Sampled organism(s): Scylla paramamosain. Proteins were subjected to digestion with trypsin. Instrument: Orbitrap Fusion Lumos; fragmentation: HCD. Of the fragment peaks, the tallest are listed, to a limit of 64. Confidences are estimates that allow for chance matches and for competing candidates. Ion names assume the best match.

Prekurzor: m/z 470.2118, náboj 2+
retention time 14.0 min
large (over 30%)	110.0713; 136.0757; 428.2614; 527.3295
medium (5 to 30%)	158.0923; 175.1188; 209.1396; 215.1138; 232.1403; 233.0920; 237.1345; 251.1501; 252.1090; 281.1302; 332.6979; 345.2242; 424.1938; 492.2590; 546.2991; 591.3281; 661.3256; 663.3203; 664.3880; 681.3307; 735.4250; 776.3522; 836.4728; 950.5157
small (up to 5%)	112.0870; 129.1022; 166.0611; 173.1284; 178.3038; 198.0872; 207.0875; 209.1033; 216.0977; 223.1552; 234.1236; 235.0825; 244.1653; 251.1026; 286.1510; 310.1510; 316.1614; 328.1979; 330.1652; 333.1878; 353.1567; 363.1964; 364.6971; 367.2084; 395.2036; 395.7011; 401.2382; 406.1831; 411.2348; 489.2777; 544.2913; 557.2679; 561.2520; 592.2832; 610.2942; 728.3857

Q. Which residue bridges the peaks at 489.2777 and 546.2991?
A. The match is glycine (G): gap 57.0214, residue mass 57.0215.

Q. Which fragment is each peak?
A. immonium Y at 136.0757, y1 at 175.1188, y6 at 546.2991, y7 at 661.3256, y8 at 776.3522, y1-17 at 158.0923, a2 at 251.1026, y5 at 489.2777, y3 at 333.1878, y3-17 at 316.1614, immonium R-17 at 112.0870

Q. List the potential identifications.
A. YDDGGVSAR
ID confidence: very high, 99%

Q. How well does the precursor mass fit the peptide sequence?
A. Since the calculated m/z is 470.2120, the error works out to -0.3 ppm.

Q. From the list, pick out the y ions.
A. y1, y3, y5, y6, y7 and y8.

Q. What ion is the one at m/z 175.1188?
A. That peak, m/z 175.1188, is y1: the last residue (R), charge 1+.